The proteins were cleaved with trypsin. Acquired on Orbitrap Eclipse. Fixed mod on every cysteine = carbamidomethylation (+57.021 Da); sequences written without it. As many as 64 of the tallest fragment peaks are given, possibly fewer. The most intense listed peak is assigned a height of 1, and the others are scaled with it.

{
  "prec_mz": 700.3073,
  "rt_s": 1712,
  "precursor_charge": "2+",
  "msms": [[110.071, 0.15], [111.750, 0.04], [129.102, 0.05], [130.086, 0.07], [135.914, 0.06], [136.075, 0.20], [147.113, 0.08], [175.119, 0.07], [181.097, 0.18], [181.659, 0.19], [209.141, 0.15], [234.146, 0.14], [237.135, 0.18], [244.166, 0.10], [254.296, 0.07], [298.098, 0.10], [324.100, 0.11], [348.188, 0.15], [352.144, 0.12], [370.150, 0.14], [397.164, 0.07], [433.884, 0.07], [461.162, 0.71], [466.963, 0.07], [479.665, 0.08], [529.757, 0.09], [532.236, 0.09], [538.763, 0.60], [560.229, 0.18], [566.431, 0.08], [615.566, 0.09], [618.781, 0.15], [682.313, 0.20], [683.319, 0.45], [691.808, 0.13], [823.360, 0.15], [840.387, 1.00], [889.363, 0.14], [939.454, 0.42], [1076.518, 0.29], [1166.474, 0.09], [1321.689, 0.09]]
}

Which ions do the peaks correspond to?
y1 = 147.11; y2 = 234.15; y3 = 348.19; y6 = 682.31; y8 = 840.39; y9 = 939.45; y10 = 1076.52; y10++ = 538.76; y11++ = 618.78; b2 = 324.10; b3 = 461.16; b4 = 560.23; b8 = 889.36; b10 = 1166.47; y1-H2O = 129.10; y1-NH3 = 130.09; y8-NH3 = 823.36; y10-H2O++ = 529.76; a4 = 532.24; int HV-CO = 209.14; int HV = 237.14; int CH = 298.10; int CHV = 397.16; imm(H) = 110.07; imm(Y) = 136.08

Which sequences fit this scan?
YCHVGTGNYNSK
How sure: 99%